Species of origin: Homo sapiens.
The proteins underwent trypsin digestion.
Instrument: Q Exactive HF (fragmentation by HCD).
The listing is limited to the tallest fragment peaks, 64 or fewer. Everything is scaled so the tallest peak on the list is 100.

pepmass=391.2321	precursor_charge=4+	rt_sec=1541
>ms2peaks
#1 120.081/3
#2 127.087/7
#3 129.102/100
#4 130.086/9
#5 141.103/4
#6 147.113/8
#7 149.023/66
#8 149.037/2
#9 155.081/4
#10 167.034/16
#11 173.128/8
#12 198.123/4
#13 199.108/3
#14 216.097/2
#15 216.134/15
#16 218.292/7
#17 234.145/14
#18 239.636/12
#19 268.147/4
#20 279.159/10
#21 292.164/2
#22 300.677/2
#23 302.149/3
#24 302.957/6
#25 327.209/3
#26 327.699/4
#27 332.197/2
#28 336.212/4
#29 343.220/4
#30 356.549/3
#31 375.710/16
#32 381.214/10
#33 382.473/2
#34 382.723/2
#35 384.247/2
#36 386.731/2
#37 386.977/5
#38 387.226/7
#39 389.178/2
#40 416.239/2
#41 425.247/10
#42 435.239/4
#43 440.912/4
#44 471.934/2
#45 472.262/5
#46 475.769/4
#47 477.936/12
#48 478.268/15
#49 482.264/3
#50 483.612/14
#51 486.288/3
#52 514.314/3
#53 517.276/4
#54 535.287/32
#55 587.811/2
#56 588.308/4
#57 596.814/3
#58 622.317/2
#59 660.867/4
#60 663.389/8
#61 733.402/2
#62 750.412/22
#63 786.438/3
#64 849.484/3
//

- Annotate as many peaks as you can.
  147.11 (y(1)+), 234.15 (y(2)+), 381.21 (y(3)+), 478.27 (y(4)+), 239.64 (y(4)++), 535.29 (y(5)+), 268.15 (y(5)++), 663.39 (y(6)+), 332.20 (y(6)++), 750.41 (y(7)+), 375.71 (y(7)++), 849.48 (y(8)+), 425.25 (y(8)++), 475.77 (y(9)++), 596.81 (y(11)++), 660.87 (y(12)++), 440.91 (y(12)+++), 483.61 (y(13)+++), 514.31 (b(9)++), 129.10 (y(1)-H2O+), 130.09 (y(1)-NH3+), 216.13 (y(2)-H2O+), 517.28 (y(5)-H2O+), 416.24 (y(8)-H2O++), 587.81 (y(11)-H2O++), 588.31 (y(11)-NH3++), 386.73 (parent-H2O++++), 386.98 (parent-NH3++++), 127.09 (int. GP-CO), 155.08 (int. GP), 216.10 (int. NT), 302.15 (int. GPF), 120.08 (imm. F), 387.23 (parent-NH3++++ iso1)

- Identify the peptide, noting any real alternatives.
  LKKQNTVSKGPFSK
Est. probability: 99%

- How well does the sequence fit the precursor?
  m/z calculated: 391.2320. Resulting error: +0.3 ppm.

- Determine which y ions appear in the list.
  y1, y2, y3, y4, y5, y6, y7, y8, y9, y11, y12 and y13.

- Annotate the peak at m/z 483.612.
  That's y(13)+++ at m/z 483.612, in other words the last 13 residues (KKQNTVSKGPFSK), charge 3+.